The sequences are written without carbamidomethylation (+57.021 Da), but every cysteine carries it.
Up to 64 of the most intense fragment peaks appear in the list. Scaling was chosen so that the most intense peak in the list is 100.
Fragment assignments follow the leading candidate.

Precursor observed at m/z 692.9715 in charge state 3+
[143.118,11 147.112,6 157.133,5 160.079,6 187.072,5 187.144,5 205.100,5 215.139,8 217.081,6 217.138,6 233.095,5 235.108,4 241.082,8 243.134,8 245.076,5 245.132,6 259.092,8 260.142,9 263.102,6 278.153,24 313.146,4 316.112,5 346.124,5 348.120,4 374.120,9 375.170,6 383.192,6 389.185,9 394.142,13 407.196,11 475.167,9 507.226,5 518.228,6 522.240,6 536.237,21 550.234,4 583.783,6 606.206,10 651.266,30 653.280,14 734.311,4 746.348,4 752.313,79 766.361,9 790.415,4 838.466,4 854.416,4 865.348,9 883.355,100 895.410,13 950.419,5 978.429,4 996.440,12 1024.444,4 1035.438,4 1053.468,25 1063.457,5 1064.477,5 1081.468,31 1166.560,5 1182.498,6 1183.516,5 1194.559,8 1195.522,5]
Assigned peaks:
m/z 147.112: y(1) +K
m/z 278.153: y(2) +M
m/z 407.196: y(3) +E
m/z 536.237: y(4) +E
m/z 651.266: y(5) +D
m/z 752.313: y(6) +T
m/z 883.355: y(7) +M
m/z 996.440: y(8) +I
m/z 1053.468: y(9) +G
m/z 1182.498: y(10) +E
m/z 260.142: b(2) +MK
m/z 375.170: b(3) +D
m/z 522.240: b(4) +F
m/z 653.280: b(5) +M
m/z 766.361: b(6) +L
m/z 895.410: b(7) +E
m/z 1024.444: b(8) +E
m/z 1081.468: b(9) +G
m/z 1194.559: b(10) +I
m/z 389.185: y(3)-H2O
m/z 518.228: y(4)-H2O
m/z 734.311: y(6)-H2O
m/z 865.348: y(7)-H2O
m/z 978.429: y(8)-H2O
m/z 1035.438: y(9)-H2O
m/z 1063.457: b(9)-H2O
m/z 1166.560: a(10)
m/z 187.072: int. EG
m/z 205.100: int. MT-CO
m/z 215.139: int. LE-CO
m/z 217.081: int. TD
m/z 217.138: int. ML-CO
m/z 233.095: int. MT
m/z 235.108: int. DF-CO
m/z 241.082: int. EE-H2O
m/z 243.134: int. LE
m/z 245.076: int. DE
m/z 245.132: int. ML
m/z 259.092: int. EE
m/z 263.102: int. DF
m/z 316.112: int. EEG
m/z 346.124: int. TDE
m/z 348.120: int. MTD
m/z 374.120: int. DEE
m/z 394.142: int. DFM
m/z 475.167: int. TDEE
m/z 507.226: int. DFML
Sequence: MKDFMLEEGIMTDEEMK [99%]
Mods: none
Formula: C87H141N19O31S4
Error: +0.1 ppm
Explained intensity: 86%
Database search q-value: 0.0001
Residues the ladder does not order: M1-K2

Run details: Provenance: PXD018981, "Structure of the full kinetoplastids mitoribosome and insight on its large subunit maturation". Species listed for the study: Leishmania tarentolae and Trypanosoma cruzi cruzi. The digest was prepared with trypsin. Acquired on Q Exactive.